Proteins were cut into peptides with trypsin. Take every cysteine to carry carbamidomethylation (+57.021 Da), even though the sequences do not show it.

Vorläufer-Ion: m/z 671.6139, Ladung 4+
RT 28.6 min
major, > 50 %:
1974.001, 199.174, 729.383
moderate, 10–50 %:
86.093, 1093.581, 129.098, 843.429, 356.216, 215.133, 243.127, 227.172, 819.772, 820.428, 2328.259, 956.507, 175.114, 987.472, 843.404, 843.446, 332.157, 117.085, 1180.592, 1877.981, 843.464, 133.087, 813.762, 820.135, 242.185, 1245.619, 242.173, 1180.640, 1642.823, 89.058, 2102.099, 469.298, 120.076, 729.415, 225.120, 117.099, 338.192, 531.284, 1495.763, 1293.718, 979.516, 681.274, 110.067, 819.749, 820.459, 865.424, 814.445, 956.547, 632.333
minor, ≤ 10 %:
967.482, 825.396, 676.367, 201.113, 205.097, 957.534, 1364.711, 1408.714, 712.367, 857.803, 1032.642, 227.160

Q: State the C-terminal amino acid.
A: That is arginine (R).

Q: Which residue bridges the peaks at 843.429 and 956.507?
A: Subtraction gives 113.078, which matches the residue mass of leucine or isoleucine (L/I) (113.084).

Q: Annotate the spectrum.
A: 531.28: y4 | 632.33: y5 | 729.38: y6 | 843.43: y7 | 956.51: y8 | 1093.58: y9 | 1180.59: y10 | 1408.71: y12 | 1495.76: y13 | 1642.82: y14 | 865.42: y15++ | 1974.00: y17 | 987.47: y17++ | 2102.10: y18 | 2328.26: y20 | 819.77: y21+++ | 227.17: b2 | 356.22: b3 | 469.30: b4 | 712.37: y6-NH3 | 242.19: internal-LK | 332.16: internal-PFS

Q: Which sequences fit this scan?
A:
1. LLELLKPFSFSDLSHLNPTQLDR (confidence 99%)